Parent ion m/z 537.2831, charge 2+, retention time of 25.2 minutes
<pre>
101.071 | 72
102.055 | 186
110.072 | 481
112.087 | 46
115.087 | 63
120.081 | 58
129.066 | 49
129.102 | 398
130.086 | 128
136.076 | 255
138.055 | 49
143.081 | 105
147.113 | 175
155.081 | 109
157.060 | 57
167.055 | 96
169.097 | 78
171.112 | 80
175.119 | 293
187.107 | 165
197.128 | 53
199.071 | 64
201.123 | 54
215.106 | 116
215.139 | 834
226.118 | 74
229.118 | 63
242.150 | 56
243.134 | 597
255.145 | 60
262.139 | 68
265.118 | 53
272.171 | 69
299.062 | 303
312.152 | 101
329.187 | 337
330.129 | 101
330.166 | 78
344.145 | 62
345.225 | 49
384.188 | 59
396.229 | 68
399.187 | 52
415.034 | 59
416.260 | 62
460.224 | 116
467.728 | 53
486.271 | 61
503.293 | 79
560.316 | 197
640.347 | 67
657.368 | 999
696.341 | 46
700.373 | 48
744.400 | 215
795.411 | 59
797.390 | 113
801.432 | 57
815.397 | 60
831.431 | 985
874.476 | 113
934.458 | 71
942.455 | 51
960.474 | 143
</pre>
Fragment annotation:
- 175.119: y1
- 345.225: y3
- 416.260: y4
- 503.293: y5
- 560.316: y6
- 657.368: y7
- 329.187: y7++
- 744.400: y8
- 831.431: y9
- 960.474: y10
- 243.134: b2
- 330.166: b3
- 486.271: y5-NH3
- 640.347: y7-NH3
- 942.455: y10-H2O
- 312.152: b3-H2O
- 399.187: b4-H2O
- 215.139: a2
- 115.087: AA-CO internal
- 143.081: AA internal
- 155.081: PG internal
- 171.112: AV internal
- 242.150: AAV internal
- 384.188: PGSAA internal
- 102.055: imm E
- 112.087: imm R-NH3
What it could be:
  LESSPGSAAVR (very strong)
Modifications: none
Precursor mass error: +0.3 ppm
Share of listed intensity explained: 59%
Cleavages seen: 9 of 10
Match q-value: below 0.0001
Species: Drosophila melanogaster

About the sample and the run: The sample comes from Drosophila melanogaster. Proteolysis: trypsin. The fragmentation method was HCD, and the measurements were made on Q Exactive.